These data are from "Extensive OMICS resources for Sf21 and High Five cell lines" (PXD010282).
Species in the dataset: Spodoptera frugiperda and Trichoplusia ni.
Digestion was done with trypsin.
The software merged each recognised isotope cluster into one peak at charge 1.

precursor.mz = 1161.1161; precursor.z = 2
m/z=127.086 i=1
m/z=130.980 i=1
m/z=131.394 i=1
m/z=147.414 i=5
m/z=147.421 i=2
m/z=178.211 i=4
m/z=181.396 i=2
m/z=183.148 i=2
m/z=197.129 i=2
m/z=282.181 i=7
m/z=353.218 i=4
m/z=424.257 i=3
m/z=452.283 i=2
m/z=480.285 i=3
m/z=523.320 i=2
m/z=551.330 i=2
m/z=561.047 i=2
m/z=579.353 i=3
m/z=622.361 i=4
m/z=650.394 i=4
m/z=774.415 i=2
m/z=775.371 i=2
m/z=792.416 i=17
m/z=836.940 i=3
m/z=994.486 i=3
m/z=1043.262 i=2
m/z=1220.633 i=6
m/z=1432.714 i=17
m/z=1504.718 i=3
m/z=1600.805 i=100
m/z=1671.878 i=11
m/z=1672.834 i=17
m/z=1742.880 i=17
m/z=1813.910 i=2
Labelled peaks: 197.13 -> b2+, 282.18 -> int PLA, 353.22 -> int PLAA, 424.26 -> int PLAAA, 480.29 -> int PTPLA, 579.35 -> b6+, 650.39 -> b7+, 774.42 -> y7-H2O+, 775.37 -> y7-NH3+, 792.42 -> y7+, 994.49 -> y9+, 1220.63 -> y11+, 1432.71 -> y13+, 1600.81 -> y15+, 1671.88 -> y16+, 1742.88 -> y17+, 1813.91 -> y18+
Matches:
1) VPTPLAAAPAPDLLSDQPAPHSR, 90%
Modifications: none
Error: +0.0 ppm
Share of listed intensity explained: 78%
Cleavages seen: 9 of 22
Source protein: Microtubule-associated protein 1A-like (LOC113508695, A0A7E5X2Y6)
Location: 1374-1396
Taxon: Trichoplusia ni
Precursor neutral mass: 2320.218 Da
Order taken from the database: V1-P2, T3-L5, P9-A10, P11-D12, S15-D16, Q17-R23